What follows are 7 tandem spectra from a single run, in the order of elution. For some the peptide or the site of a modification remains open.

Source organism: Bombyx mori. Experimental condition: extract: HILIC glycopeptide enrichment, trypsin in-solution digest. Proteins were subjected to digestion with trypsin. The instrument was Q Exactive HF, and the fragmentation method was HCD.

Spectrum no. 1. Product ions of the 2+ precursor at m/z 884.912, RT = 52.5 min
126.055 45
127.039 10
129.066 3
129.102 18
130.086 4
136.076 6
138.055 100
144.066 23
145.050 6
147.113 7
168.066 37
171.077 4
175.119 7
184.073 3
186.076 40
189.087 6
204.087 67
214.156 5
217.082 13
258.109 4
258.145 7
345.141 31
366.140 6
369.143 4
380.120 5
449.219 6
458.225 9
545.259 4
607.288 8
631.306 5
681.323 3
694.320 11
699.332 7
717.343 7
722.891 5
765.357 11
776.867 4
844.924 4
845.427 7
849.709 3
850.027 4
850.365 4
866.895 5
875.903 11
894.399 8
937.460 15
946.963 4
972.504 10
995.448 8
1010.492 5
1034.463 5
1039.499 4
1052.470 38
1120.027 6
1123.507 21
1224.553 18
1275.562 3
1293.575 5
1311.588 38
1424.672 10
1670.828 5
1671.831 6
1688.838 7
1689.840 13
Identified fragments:
* 147.113 = y1 +K
* 449.219 = y4 +GNM
* 607.288 = y6 +GT
* 694.320 = y7 +S
* 765.357 = y8 +A
* 894.399 = y9 +E
* 995.448 = y10 +T
* 1052.470 = y11 +G
* 1123.507 = y12 +A
* 1224.553 = y13 +T
* 1311.588 = y14 +S
* 1424.672 = y15 +I
* 776.867 = y16^2 +Q
* 217.082 = b2 +SE
* 345.141 = b3 +Q
* 458.225 = b4 +I
* 545.259 = b5 +S
* 717.343 = b7 +TA
* 129.102 = y1-H2O
* 130.086 = y1-NH3
* 1034.463 = y11-H2O
* 1293.575 = y14-H2O
* 699.332 = b7-H2O
* 189.087 = a2
* 875.903 = precursor-H2O^2
ID: SEQISTAGTEASGTGNMK
Match confidence: secure
Not ruled out: none

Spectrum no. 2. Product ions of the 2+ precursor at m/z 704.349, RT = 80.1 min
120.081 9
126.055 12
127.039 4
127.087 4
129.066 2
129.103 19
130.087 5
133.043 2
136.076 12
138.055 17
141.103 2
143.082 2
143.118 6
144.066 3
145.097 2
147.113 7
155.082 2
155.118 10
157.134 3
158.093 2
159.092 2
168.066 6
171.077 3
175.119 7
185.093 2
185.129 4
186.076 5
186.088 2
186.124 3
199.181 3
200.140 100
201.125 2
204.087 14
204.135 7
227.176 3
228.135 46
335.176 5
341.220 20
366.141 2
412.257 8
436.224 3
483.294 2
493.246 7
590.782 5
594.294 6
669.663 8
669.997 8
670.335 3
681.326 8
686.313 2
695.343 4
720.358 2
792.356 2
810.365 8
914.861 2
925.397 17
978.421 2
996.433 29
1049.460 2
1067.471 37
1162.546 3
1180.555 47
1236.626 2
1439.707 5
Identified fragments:
* 147.113 = y1 +K
* 204.135 = y2 +G
* 335.176 = y3 +M
* 436.224 = y4 +T
* 493.246 = y5 +G
* 594.294 = y6 +T
* 681.326 = y7 +S
* 810.365 = y8 +E
* 925.397 = y9 +D
* 996.433 = y10 +A
* 1067.471 = y11 +A
* 1180.555 = y12 +L
* 590.782 = y12^2
* 228.135 = b2 +[Carbamidomethyl]-GI
* 341.220 = b3 +L
* 412.257 = b4 +A
* 483.294 = b5 +A
* 129.103 = y1-H2O
* 130.087 = y1-NH3
* 186.124 = y2-H2O
* 792.356 = y8-H2O
* 978.421 = y10-H2O
* 1049.460 = y11-H2O
* 1162.546 = y12-H2O
* 200.140 = a2
* 695.343 = precursor-H2O^2
* 143.082 = AA internal
* 157.134 = LA-CO internal
* 185.129 = LA internal
* 199.181 = IL-CO internal
* 227.176 = IL internal
ID: [Carbamidomethyl]-GILAADESTGTMGK
Match confidence: favoured
Not ruled out: none

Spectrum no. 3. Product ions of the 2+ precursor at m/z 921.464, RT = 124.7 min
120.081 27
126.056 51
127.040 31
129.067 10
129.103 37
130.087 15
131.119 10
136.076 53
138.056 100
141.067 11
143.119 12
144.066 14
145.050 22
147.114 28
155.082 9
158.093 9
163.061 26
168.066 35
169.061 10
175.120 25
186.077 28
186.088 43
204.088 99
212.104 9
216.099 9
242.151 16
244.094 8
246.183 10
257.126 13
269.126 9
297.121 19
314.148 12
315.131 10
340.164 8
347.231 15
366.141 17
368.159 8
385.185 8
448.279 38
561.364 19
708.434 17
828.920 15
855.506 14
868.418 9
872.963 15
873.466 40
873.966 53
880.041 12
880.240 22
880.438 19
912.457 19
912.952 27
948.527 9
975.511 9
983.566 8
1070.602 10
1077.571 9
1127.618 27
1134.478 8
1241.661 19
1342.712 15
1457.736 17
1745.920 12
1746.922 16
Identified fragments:
* 147.114 = y1 +K
* 246.183 = y2 +V
* 347.231 = y3 +T
* 448.279 = y4 +T
* 561.364 = y5 +I
* 708.434 = y6 +F
* 855.506 = y7 +F
* 983.566 = y8 +Q
* 1070.602 = y9 +S
* 1127.618 = y10 +G
* 1241.661 = y11 +N
* 1342.712 = y12 +T
* 1457.736 = y13 +D
* 828.920 = y16^2 +AGA
* 186.088 = b2 +AN
* 257.126 = b3 +A
* 314.148 = b4 +G
* 385.185 = b5 +A
* 1134.478 = b12
* 129.103 = y1-H2O
* 130.087 = y1-NH3
* 169.061 = b2-NH3
* 297.121 = b4-NH3
* 368.159 = b5-NH3
* 158.093 = a2
* 912.457 = precursor-H2O^2
* 912.952 = precursor-NH3^2
* 244.094 = GAD internal
* 315.131 = AGAD internal
* 120.081 = F immonium
ID: ANAGADTNGSQFFITTVK
Match confidence: secure
Not ruled out: none

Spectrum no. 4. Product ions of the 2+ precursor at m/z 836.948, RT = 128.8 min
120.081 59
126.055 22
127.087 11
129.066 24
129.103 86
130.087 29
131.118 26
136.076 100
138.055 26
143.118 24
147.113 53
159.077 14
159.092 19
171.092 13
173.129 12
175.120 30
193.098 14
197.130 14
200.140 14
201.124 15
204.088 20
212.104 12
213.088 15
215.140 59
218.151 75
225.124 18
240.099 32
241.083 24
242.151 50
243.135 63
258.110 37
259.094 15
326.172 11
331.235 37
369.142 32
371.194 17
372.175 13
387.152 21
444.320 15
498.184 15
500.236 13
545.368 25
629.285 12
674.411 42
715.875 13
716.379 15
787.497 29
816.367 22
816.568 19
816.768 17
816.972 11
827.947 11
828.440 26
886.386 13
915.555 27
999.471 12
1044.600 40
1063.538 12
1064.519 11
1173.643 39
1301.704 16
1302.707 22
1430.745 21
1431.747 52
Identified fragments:
* 147.113 = y1 +K
* 218.151 = y2 +A
* 331.235 = y3 +I
* 444.320 = y4 +L
* 545.368 = y5 +T
* 674.411 = y6 +E
* 787.497 = y7 +I
* 915.555 = y8 +Q
* 1044.600 = y9 +E
* 1173.643 = y10 +E
* 1301.704 = y11 +Q
* 1430.745 = y12 +E
* 715.875 = y12^2
* 243.135 = b2 +IQ[Deamidated]
* 372.175 = b3 +E
* 500.236 = b4 +Q
* 629.285 = b5 +E
* 886.386 = b7 +EQ
* 999.471 = b8 +I
* 129.103 = y1-H2O
* 130.087 = y1-NH3
* 200.140 = y2-H2O
* 201.124 = y2-NH3
* 225.124 = b2-H2O
* 215.140 = a2
* 240.099 = EQ-H2O internal
* 241.083 = Q[Deamidated]E-H2O internal
* 242.151 = QI internal
* 258.110 = EQ internal
* 259.094 = Q[Deamidated]E internal
* 369.142 = Q[Deamidated]EQ-H2O internal
* 371.194 = EQI internal
* 387.152 = Q[Deamidated]EQ internal
* 716.379 = y12^2 13C
* 1302.707 = y11 13C
ID: IQ[Deamidated]EQEEQIETLIAK
Match confidence: favoured
Not ruled out: IQEQEEQIETLIAK with an M+1 precursor - outside chance; IQEQ[Deamidated]EEQIETLIAK - outside chance

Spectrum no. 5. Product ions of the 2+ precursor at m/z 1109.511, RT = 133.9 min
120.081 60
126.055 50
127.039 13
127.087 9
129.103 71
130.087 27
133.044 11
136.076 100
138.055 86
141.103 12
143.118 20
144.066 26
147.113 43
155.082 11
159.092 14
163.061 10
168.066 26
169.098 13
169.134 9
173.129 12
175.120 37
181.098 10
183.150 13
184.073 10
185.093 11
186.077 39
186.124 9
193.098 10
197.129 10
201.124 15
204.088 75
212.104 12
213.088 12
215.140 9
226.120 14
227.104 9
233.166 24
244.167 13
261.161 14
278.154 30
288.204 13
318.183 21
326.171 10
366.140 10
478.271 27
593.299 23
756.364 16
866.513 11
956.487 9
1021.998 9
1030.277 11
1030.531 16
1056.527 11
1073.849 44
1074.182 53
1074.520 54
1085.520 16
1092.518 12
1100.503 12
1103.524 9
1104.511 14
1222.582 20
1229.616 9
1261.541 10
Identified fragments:
* 147.113 = y1 +K
* 278.154 = y2 +M
* 478.271 = y4 +SI
* 261.161 = b2 +FL
* 318.183 = b3 +G
* 1261.541 = b11
* 129.103 = y1-H2O
* 130.087 = y1-NH3
* 233.166 = a2
* 1100.503 = precursor-H2O^2
* 120.081 = F immonium
* 133.044 = C(cam) immonium
* 136.076 = Y immonium
ID: FLGM[Oxidation]EAC[Carbamidomethyl]GIHETTYNSIMK
Match confidence: favoured
Not ruled out: none

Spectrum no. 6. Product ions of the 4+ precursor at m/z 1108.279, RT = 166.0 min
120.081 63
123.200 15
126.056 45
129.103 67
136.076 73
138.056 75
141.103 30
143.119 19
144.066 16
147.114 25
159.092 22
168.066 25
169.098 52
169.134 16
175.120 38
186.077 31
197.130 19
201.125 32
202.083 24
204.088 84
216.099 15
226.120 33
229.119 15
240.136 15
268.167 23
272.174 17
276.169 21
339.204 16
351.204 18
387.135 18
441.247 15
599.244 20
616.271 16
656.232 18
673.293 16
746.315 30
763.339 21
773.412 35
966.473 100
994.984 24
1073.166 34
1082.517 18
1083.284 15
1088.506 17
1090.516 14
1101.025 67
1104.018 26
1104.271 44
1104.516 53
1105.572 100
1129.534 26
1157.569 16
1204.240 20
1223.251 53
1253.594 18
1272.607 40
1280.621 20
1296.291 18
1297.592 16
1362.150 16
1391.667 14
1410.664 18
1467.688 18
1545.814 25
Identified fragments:
* 175.120 = y1 +R
* 276.169 = y2 +T
* 1105.572 = y9
* 1545.814 = y13
* 773.412 = y13^2
* 966.473 = y16^2 +PC[Carbamidomethyl]E
* 1101.025 = y19^2 +PGD
* 1157.569 = y20^2 +L
* 1223.251 = y30^3
* 202.083 = b2 +SN
* 616.271 = b7
* 763.339 = b8 +F
* 599.244 = b7-NH3
* 746.315 = b8-NH3
* 1104.018 = precursor-NH3^4
* 216.099 = TGG internal
* 268.167 = LPG internal
* 387.135 = PC[Carbamidomethyl]E internal
* 441.247 = PQSK internal
* 120.081 = F immonium
* 136.076 = Y immonium
* 159.092 = W immonium
* 1104.271 = precursor-NH3^4 13C
* 1104.516 = precursor-NH3^4 13C2
ID: SNTGGQAFPQC[Carbamidomethyl]VFDH[Carbamidomethyl]WQVLPGDPC[Carbamidomethyl]EPQSKPYNVVQETR
Match confidence: outside chance
Not ruled out: SNTGGQAFPQC[Carbamidomethyl]VFD[Carbamidomethyl]HWQVLPGDPC[Carbamidomethyl]EPQSKPYNVVQETR - outside chance
Localization is not certain.

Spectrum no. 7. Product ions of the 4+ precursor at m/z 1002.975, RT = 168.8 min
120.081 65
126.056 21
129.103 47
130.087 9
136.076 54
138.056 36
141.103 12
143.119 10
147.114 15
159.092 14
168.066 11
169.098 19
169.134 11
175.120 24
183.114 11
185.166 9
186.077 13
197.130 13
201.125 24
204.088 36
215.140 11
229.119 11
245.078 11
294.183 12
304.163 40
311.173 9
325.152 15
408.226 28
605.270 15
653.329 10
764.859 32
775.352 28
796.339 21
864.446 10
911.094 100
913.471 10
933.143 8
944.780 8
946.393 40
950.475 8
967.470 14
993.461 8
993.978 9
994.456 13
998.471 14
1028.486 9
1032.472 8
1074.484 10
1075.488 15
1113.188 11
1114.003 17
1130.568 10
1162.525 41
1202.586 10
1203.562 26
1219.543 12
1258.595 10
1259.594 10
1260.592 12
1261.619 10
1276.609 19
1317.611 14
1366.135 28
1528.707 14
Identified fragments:
* 175.120 = y1 +R
* 304.163 = y2 +E
* 605.270 = y4 +WD
* 946.393 = y7 +PED
* 1074.484 = y8 +K
* 1202.586 = y9 +K
* 1317.611 = y10 +D
* 1528.707 = y12 +PN
* 764.859 = y12^2
* 1114.003 = y18^2
* 1162.525 = y19^2 +P
* 775.352 = y19^3
* 1219.543 = y20^2 +N
* 1366.135 = y23^2 +PPV
* 911.094 = y23^3
* 944.780 = y24^3 +T
* 229.119 = b2 +EV
* 913.471 = b9
* 1028.486 = b10 +D
* 1276.609 = b12 +FT
* 325.152 = b3-H2O
* 653.329 = b7-H2O
* 1258.595 = b12-H2O
* 1259.594 = b12-NH3
* 201.125 = a2
* 169.134 = PV-CO internal
* 197.130 = PV internal
* 245.078 = ED internal
* 294.183 = PPV internal
* 311.173 = PVN internal
* 408.226 = PPVN internal
* 120.081 = F immonium
* 159.092 = W immonium
* 1075.488 = y8 13C
* 1260.592 = b12-NH3 13C
ID: EVNAGSLLEDFTPPVNPPEEIDDPNDKKPEDWDER with an M+2 precursor
Match confidence: probable
Not ruled out: none